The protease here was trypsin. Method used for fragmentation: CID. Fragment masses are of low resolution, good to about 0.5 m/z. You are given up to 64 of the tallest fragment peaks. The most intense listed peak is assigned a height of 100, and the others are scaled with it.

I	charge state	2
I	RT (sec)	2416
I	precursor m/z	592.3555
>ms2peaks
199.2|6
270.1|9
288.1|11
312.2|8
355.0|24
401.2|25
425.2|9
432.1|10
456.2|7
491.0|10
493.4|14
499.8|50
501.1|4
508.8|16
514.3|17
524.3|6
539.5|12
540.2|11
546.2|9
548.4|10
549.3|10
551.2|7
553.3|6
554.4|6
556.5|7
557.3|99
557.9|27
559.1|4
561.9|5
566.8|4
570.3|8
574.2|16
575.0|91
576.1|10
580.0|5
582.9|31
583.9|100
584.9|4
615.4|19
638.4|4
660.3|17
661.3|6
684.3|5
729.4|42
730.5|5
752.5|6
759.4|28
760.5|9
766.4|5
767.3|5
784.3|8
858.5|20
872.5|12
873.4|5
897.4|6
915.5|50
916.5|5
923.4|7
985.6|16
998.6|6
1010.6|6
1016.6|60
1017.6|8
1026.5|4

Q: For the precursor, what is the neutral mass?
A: 1182.696 Da, obtained as 2 × (m/z − 1.00728).

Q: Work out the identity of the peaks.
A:
* 432.1 = y4
* 546.2 = y5
* 660.3 = y6
* 759.4 = y7
* 872.5 = y8
* 985.6 = y9
* 493.4 = y9 2+
* 199.2 = b2
* 312.2 = b3
* 425.2 = b4
* 524.3 = b5
* 638.4 = b6
* 752.5 = b7
* 582.9 = precursor-H2O 2+
* 661.3 = y6 isotope
* 760.5 = y7 isotope
* 873.4 = y8 isotope

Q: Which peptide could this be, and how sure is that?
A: VVLIVNNPTSK
Confidence in the match: 99%

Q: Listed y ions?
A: y4, y5, y6, y7, y8 and y9.

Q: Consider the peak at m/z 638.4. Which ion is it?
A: Peak m/z 638.4 -> b6: the first 6 residues (VVLIVN), charge 1+.

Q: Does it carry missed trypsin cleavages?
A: No, none.